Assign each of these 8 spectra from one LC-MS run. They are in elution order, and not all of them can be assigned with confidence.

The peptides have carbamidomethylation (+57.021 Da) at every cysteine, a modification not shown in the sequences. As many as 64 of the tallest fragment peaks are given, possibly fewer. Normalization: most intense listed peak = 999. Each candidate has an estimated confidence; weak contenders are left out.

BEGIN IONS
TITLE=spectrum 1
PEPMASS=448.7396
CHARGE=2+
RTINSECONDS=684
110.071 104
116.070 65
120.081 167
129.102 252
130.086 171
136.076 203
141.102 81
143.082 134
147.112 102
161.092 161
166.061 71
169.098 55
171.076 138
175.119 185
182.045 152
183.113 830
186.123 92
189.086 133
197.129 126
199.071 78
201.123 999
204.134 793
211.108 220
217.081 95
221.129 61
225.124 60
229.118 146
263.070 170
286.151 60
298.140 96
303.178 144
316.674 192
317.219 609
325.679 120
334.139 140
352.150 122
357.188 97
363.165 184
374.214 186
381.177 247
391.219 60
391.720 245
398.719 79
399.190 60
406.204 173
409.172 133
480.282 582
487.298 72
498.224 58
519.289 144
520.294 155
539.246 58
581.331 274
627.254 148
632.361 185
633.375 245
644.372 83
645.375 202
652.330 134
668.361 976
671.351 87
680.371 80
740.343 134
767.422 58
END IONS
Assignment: ESSIYIGK (95%)
PTMs: none
Formula: C40H65N9O14
Matched intensity: 26%
Labelled peaks: 129.10 [y1-H2O], 130.09 [y1-NH3], 136.08 [immonium Y], 147.11 [y1], 186.12 [y2-H2O], 189.09 [a2], 199.07 [b2-H2O], 204.13 [y2], 217.08 [b2], 317.22 [y3], 399.19 [b4-H2O], 480.28 [y4], 767.42 [y7]

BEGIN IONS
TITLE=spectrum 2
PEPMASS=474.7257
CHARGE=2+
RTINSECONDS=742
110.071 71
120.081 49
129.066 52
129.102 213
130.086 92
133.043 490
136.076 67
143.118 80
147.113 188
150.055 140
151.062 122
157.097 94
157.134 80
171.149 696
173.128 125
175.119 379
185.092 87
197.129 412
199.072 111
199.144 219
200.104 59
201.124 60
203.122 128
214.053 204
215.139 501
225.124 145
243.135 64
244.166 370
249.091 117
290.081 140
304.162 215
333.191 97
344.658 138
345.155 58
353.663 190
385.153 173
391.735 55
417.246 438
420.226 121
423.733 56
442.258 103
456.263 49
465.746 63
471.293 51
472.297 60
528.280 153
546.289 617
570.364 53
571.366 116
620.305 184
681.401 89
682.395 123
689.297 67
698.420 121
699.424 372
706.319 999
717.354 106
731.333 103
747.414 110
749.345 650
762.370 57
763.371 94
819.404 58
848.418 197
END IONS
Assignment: ELCELER (98%)
PTMs: only the fixed ones
Formula: C38H65N11O15S
Matched intensity: 40%
Labelled peaks: 133.04 [immonium C(cam)], 175.12 [y1], 215.14 [a2], 225.12 [b2-H2O], 243.14 [b2], 304.16 [y2], 344.66 [y5-H2O(2+)], 353.66 [y5(2+)], 385.15 [b3-H2O], 417.25 [y3], 528.28 [y4-H2O], 546.29 [y4], 689.30 [y5-NH3], 706.32 [y5], 819.40 [y6]
Probable co-eluting peptide: VVEAESWK (2+, m/z 474.24): 147.11 [y1], 199.14 [b2], 333.19 [y2], 420.23 [y3], 620.31 [y5], 749.35 [y6], 848.42 [y7]

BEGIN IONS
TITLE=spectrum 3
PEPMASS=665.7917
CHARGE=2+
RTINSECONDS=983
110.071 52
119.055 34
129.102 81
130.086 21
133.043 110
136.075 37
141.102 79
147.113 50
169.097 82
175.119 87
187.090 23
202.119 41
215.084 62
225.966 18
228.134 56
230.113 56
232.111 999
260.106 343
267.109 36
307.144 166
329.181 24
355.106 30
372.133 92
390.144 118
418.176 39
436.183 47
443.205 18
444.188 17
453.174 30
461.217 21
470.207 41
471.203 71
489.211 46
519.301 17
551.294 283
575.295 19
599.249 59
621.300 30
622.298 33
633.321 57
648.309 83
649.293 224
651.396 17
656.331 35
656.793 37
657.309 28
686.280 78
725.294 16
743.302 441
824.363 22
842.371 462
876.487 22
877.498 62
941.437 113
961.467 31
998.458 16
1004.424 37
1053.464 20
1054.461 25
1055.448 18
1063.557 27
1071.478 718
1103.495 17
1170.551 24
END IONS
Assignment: no reliable match

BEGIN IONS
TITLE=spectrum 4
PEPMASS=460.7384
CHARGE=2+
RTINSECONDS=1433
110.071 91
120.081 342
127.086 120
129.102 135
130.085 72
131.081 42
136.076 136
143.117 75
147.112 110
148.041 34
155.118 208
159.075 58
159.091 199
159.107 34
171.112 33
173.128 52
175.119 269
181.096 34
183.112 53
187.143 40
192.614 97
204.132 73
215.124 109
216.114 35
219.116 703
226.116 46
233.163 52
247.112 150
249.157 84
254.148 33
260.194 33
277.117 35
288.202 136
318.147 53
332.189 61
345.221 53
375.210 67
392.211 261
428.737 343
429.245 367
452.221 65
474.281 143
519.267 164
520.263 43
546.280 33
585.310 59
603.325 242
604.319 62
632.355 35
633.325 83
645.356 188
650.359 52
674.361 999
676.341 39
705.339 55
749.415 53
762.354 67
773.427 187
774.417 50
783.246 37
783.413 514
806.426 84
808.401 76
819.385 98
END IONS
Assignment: M[+15.9949]VAEWIR (95%)
PTMs: oxidation on M1
Formula: C41H65N11O11S
Matched intensity: 43%
Labelled peaks: 159.09 [immonium W], 175.12 [y1], 183.11 [b2-CH4SO], 219.12 [a2], 247.11 [b2], 254.15 [b3-CH4SO], 288.20 [y2], 318.15 [b3], 428.74 [precursor-CH4SO(2+)], 452.22 [precursor-NH3(2+)], 474.28 [y3], 585.31 [y4-H2O], 603.33 [y4], 674.36 [y5], 773.43 [y6]

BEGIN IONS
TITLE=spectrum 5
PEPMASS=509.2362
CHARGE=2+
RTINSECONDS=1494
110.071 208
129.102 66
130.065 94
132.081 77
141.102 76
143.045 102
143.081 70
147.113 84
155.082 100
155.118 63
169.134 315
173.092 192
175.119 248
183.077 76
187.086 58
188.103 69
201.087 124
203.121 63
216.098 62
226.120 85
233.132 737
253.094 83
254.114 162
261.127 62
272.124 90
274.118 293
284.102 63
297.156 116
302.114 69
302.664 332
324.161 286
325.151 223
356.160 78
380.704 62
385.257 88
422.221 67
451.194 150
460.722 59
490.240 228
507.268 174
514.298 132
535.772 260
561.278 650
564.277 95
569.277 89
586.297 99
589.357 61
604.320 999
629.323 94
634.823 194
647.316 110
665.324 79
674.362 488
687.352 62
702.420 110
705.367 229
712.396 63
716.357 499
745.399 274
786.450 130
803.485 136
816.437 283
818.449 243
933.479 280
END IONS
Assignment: DWSDEPLR (85%)
PTMs: none
Formula: C44H64N12O16
Matched intensity: 13%
Labelled peaks: 175.12 [y1], 274.12 [a2], 284.10 [b2-H2O], 302.11 [b2], 385.26 [y3], 514.30 [y4], 629.32 [y5], 716.36 [y6]
Probable co-eluting peptide: EAAALAWER (2+, m/z 508.76): 201.09 [b2], 272.12 [b3], 490.24 [y3], 561.28 [y4], 674.36 [y5], 745.40 [y6], 816.44 [y7]

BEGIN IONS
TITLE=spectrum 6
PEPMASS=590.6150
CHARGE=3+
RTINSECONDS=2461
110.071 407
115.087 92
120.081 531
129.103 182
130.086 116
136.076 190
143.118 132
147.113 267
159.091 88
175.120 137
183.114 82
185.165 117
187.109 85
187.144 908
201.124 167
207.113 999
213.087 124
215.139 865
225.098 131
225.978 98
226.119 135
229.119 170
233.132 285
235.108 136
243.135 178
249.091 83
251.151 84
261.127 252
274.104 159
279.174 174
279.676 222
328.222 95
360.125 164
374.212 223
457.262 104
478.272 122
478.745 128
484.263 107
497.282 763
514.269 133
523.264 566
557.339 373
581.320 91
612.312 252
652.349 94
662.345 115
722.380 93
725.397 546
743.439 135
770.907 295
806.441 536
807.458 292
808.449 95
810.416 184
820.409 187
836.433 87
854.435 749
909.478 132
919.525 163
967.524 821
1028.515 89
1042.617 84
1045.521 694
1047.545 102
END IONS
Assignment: SFEM[+15.9949]TIPQFQNFHK (55%)
Labelled peaks: 110.07 [immonium H], 120.08 [immonium F], 129.10 [y1-H2O], 130.09 [y1-NH3], 147.11 [y1], 207.11 [a2], 235.11 [b2], 523.26 [y8(2+)], 820.41 [y6], 1045.52 [y8]
Probable co-eluting peptide: TLIELDPAGPR (2+, m/z 591.33): 175.12 [y1], 215.14 [b2], 328.22 [b3], 457.26 [b4], 497.28 [y5], 612.31 [y6], 725.40 [y7], 854.44 [y8], 967.52 [y9]

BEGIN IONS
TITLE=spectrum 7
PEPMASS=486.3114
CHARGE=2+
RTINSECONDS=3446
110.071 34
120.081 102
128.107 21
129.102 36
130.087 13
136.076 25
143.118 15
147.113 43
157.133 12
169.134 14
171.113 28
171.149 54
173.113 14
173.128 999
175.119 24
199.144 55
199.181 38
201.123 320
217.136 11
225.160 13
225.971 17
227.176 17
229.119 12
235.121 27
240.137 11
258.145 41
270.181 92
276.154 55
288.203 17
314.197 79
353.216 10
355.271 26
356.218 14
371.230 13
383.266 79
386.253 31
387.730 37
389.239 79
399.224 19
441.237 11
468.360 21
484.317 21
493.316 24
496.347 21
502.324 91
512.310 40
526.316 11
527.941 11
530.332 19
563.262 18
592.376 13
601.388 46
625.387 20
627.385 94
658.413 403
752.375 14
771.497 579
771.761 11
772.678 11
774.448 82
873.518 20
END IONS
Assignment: SIIGVLLEK (99%)
PTMs: none
Formula: C45H82N10O13
Matched intensity: 74%
Labelled peaks: 129.10 [y1-H2O], 130.09 [y1-NH3], 143.12 [internal-IG-CO], 147.11 [y1], 171.11 [internal-IG], 173.13 [a2], 199.18 [internal-II-CO], 201.12 [b2], 227.18 [internal-II], 258.15 [y2-H2O], 270.18 [internal-IGV], 276.15 [y2], 353.22 [b4-H2O], 356.22 [internal-LLE], 371.23 [b4], 383.27 [internal-IIGV], 386.25 [y7(2+)], 389.24 [y3], 484.32 [y4-H2O], 502.32 [y4], 601.39 [y5], 658.41 [y6], 771.50 [y7]

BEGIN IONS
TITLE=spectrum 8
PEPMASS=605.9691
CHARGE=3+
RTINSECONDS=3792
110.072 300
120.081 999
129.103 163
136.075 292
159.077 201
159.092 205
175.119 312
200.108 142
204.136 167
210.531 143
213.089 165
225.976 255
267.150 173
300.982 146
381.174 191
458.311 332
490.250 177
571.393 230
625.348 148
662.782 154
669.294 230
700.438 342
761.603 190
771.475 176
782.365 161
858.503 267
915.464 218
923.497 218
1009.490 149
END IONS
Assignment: not identified

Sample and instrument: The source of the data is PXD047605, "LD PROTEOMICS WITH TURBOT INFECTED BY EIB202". The specimen is from Scophthalmus maximus. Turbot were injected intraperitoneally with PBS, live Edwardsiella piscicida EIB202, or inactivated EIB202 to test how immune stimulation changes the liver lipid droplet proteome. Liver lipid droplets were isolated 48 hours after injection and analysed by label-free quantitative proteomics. Conditions of this sample: material: liver lipid droplets; time: 48 hours post-injection; treatment: PBS injection (control). Peptides were generated by digestion with trypsin. Acquisition details: instrument Q Exactive HF, fragmentation HCD.